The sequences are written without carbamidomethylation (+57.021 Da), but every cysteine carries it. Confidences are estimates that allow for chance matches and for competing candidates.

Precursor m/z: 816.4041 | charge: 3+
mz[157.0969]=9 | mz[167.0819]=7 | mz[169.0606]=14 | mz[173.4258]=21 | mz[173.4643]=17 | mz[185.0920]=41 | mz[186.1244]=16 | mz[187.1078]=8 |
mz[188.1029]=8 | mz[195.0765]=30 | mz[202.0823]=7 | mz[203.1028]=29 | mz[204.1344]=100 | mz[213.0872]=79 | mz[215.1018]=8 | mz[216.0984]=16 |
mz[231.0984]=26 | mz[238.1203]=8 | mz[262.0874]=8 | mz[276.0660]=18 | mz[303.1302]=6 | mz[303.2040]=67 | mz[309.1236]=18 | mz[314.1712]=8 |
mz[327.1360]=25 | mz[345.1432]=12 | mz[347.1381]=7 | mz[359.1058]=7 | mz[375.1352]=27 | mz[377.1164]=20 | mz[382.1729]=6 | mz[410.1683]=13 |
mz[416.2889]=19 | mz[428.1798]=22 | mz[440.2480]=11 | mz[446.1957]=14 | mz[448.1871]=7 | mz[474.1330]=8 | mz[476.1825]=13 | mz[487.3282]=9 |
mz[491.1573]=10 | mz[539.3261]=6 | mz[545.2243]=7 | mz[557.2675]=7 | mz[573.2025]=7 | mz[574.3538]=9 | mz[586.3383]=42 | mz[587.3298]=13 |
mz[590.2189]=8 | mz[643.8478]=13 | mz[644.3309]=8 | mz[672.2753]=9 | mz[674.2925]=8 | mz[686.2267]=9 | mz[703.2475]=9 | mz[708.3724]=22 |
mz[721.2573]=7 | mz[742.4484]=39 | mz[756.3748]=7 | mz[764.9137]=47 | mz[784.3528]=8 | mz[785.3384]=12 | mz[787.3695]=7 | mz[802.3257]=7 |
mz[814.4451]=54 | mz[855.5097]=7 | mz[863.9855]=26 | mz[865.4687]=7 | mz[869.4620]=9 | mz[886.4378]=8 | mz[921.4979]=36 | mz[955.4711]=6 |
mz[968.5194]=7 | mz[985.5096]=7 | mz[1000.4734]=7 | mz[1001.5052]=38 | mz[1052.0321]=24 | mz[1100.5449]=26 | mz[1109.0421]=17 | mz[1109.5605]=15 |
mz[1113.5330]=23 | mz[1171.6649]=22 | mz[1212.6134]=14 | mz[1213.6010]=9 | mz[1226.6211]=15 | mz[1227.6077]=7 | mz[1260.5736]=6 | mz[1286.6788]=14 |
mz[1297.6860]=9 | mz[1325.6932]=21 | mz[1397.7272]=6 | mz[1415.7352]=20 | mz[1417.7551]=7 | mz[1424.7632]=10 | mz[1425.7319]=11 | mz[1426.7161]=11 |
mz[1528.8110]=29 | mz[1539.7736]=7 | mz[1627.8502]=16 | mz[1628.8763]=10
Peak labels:
  204.1344 y2
  303.2040 y3
  416.2889 y4
  487.3282 y5
  574.3538 y6
  742.4484 y8
  1171.6649 y11
  586.3383 y11^2
  1286.6788 y12
  643.8478 y12^2
  1415.7352 y13
  708.3724 y13^2
  1528.8110 y14
  764.9137 y14^2
  814.4451 y15^2
  863.9855 y16^2
  921.4979 y17^2
  1001.5052 y18^2
  1052.0321 y19^2
  1109.0421 y20^2
  231.0984 b2
  345.1432 b3
  446.1957 b4
  721.2573 b6
  186.1244 y2-H2O
  187.1078 y2-NH3
  1397.7272 y13-H2O
  1100.5449 y20-NH3^2
  213.0872 b2-H2O
  327.1360 b3-H2O
  428.1798 b4-H2O
  703.2475 b6-H2O
  1113.5330 b20-H2O^2
  203.1028 a2
  157.0969 internal-VG
  188.1029 internal-NT-CO
  202.0823 internal-SN
  215.1018 internal-DV
  216.0984 internal-NT
  262.0874 internal-TC
  276.0660 internal-CD
  303.1302 internal-SNT
  314.1712 internal-DVV
  359.1058 internal-TCD-H2O
  375.1352 internal-CDV
  377.1164 internal-TCD
  476.1825 internal-TCDV
  491.1573 internal-NTCD
Proposed peptides:
- [Acetyl]-TSNTCDVVLEDCRIPASALVGK, probability 85%
Intensity explained: 66% | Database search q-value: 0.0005 | Protein match: Acyl-CoA dehydrogenase, C-terminal domain protein (acdA, D5REL3) | Residues: 204-225 | Measured neutral mass: 2446.190 Da | Stretches of unproven order: T1-S2, C12-I14, P15-A16, G21-K22

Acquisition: The specimen is from Fusobacterium nucleatum subsp. nucleatum ATCC 23726. Sample conditions: strain: ATCC 23726. enzyme=trypsin. Tandem mass spectra were obtained on Orbitrap Fusion by means of HCD fragmentation.